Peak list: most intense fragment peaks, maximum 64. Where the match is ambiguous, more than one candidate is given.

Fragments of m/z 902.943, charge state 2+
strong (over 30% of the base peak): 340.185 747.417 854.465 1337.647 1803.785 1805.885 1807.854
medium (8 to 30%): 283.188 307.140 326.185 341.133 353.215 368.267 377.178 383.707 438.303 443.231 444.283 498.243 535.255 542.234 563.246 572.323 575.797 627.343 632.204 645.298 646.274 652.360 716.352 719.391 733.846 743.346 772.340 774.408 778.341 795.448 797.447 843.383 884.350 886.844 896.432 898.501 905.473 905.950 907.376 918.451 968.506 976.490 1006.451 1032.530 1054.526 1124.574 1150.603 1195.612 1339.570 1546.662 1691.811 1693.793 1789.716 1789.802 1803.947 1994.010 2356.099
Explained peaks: 307.140: y2, 535.255: y4, 778.341: y6, 907.376: y7, 1006.451: y8, 1339.570: y11, 1691.811: y15, 652.360: b7, 898.501: b9, 645.298: y5-18, 646.274: y5-17, 1124.574: b11-18
Candidate sequences: {"LPAIAADFVEDQEVC[Carbamidomethyl]K": 0.98}
Mods: carbamidomethylation on C15
Formula: C79H125N19O27S
Bond coverage: 8 of 15
Peptide ends: one end was not made by the enzyme
Order not fixed by the main ion series: P2-A5, A6-D7, D11-Q12, E13-V14, C15-K16

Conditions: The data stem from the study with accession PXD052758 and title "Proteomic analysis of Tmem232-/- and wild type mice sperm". The sample was prepared from Mus musculus. Sample conditions: material: sperm from caudal epididymis; time: 8 weeks old; multiplexed genotypes: Tmem232 knockout and wild type. Proteolysis: trypsin. What were the spectra measured on? timsTOF Pro. The software merged each recognised isotope cluster into one peak at charge 1.